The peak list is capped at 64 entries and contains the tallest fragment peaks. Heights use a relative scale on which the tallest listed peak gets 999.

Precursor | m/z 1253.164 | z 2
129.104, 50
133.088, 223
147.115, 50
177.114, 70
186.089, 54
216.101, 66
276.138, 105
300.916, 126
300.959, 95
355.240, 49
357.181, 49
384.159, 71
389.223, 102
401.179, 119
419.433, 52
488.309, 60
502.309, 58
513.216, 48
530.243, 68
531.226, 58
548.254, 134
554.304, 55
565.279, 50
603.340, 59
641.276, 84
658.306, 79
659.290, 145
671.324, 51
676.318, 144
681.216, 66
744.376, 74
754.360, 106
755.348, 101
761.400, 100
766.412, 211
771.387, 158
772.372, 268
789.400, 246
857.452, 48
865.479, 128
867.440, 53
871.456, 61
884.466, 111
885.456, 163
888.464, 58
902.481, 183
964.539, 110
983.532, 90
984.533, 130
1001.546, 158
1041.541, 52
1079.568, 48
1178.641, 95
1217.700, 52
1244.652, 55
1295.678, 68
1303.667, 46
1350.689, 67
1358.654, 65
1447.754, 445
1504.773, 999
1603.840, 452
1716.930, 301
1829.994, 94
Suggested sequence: TNGQFQIIVGPGDVDVVYDELVK - 0.99
Elemental formula: C113H177N27O37 | Monoisotopic mass: 2504.2799 Da | Matched intensity: 79% | Backbone bonds with an ion: 17 of 22 | Measured neutral mass: 2504.313 Da | Order not shown by the fragments: T1-N2, G3-Q4, G12-D13, E20-V22
Peak labels:
y_1: 147.115
y_4: 488.309
y_5: 603.340
y_6: 766.412
y_7: 865.479
y_8: 964.539
y_9: 1079.568
y_10: 1178.641
y_12: 1350.689
y_13: 1447.754
y_14: 1504.773
y_15: 1603.840
y_16: 1716.930
y_17: 1829.994
b_2: 216.101
b_4: 401.179
b_5: 548.254
b_6: 676.318
b_7: 789.400
b_8: 902.481
b_9: 1001.546
y_1-H2O: 129.104
y_14-NH3^2+: 744.376
b_4-NH3: 384.159
b_5-H2O: 530.243
b_5-NH3: 531.226
b_6-H2O: 658.306
b_6-NH3: 659.290
b_7-H2O: 771.387
b_7-NH3: 772.372
b_8-H2O: 884.466
b_8-NH3: 885.456
b_9-H2O: 983.532
b_9-NH3: 984.533
b_10-NH3: 1041.541
a_7: 761.400
precursor-NH3^2+: 1244.652
int. GQ: 186.089
int. QF: 276.138
int. QII: 355.240
int. FQI: 389.223
int. FQII: 502.309

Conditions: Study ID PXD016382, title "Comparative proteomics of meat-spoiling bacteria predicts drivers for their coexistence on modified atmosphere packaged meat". Recorded for this sample: material: bacterial cells; medium: meat simulation medium; time: exponential growth phase. Cleaved with trypsin. Instrument: Q Exactive HF-X (fragmentation by HCD).